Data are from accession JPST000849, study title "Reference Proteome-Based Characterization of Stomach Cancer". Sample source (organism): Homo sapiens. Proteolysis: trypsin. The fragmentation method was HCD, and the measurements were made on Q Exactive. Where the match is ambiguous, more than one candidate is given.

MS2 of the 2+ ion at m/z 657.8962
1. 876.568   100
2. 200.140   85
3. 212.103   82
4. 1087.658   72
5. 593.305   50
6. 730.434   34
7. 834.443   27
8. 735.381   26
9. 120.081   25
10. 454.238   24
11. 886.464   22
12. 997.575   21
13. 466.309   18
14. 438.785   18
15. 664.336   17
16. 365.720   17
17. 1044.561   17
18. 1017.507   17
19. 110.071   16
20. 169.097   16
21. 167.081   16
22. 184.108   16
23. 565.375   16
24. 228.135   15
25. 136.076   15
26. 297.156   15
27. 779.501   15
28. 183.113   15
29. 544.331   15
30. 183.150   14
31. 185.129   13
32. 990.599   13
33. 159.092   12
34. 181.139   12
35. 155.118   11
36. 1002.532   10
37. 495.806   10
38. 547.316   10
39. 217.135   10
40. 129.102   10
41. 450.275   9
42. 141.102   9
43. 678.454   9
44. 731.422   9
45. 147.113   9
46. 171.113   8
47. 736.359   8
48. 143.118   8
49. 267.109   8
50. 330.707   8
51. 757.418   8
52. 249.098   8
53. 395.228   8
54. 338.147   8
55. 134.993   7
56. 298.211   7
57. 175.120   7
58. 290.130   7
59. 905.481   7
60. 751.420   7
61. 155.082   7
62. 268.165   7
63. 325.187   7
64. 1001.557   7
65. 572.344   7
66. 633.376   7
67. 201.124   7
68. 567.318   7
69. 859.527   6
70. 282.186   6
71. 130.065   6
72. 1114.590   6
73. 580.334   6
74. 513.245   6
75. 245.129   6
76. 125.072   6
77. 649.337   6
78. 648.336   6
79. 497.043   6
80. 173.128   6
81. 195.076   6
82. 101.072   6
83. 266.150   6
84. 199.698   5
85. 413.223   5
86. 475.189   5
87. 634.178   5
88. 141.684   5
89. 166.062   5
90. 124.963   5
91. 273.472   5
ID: NLPNPTLVTIAR(+6)
Match confidence: high, 99%
Could also be: none in contention
Modified residues: a heavy SILAC label on R12
Share of listed intensity explained: 31%
Bonds covered: 8 of 11
Organism: Homo sapiens
Residues the ladder does not order: N1-L2, T9-A11
Ions assigned:
* 876.568 = y8
* 200.140 = a2
* 1087.658 = y10
* 466.309 = y4
* 438.785 = y8^2
* 565.375 = y5
* 228.135 = b2
* 779.501 = y7
* 544.331 = y10^2
* 990.599 = y9
* 181.139 = y1
* 495.806 = y9^2
* 678.454 = y6
* 325.187 = b3
* 859.527 = y8-17